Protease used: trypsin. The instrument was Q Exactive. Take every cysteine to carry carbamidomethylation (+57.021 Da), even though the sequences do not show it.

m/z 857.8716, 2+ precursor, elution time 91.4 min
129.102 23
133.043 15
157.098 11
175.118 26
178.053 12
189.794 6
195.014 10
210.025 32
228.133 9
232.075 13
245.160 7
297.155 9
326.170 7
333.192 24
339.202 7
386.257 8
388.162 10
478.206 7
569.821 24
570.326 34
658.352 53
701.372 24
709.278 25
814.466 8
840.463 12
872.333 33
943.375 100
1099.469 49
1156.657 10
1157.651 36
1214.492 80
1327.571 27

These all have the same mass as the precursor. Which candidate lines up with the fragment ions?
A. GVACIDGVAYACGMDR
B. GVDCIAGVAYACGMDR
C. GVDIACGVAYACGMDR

Chosen: A (GVACIDGVAYACGMDR). For the b and y ions, the match counts are 11 for A, 7 for B and 7 for C.

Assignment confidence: near certain, 99%
Assignments:
a2 129.102
Imm-C(cam) 133.043
b2 157.098
y1 175.118
b3 228.133
internal AC 232.075
b4 388.162
y4 478.206
y6 709.278
y7 872.333
y8 943.375
y10 1099.469
y11 1214.492
y12 1327.571